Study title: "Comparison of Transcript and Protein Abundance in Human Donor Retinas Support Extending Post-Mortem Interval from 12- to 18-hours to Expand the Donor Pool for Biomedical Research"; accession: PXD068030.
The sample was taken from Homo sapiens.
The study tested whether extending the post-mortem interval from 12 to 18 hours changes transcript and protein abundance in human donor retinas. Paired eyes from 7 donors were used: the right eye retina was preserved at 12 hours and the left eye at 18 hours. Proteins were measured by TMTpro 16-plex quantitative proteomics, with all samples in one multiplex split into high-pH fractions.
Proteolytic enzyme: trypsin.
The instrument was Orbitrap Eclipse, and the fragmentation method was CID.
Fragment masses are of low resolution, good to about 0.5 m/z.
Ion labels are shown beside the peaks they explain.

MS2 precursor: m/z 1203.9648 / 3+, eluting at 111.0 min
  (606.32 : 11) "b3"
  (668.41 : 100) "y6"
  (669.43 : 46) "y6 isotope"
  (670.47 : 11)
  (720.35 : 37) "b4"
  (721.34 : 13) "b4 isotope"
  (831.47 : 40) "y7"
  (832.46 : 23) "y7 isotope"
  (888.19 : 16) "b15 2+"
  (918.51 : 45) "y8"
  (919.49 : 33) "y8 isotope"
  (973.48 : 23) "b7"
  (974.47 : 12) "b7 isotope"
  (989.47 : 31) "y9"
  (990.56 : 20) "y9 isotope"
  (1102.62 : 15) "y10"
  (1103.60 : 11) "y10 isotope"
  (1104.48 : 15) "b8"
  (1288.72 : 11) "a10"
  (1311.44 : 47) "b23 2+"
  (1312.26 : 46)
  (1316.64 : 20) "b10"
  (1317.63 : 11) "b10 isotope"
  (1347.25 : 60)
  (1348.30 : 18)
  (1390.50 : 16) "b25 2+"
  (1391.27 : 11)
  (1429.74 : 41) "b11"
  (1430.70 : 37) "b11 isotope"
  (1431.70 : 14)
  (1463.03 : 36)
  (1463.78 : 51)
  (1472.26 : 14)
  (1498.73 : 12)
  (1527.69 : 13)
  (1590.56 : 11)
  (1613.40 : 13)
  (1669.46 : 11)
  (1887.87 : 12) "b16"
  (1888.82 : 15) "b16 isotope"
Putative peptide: (+304.21)-DSVNPGVMVLLGC(+57.02)GALSSTC(+57.02)GQLASYPLALVR - 0.90
Chemical formula: C150[13C]7H262N40[15N]2O48S3
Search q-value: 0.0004
Protein: Mitochondrial adenyl nucleotide antiporter SLC25A24 (SLC25A24, Q6NUK1)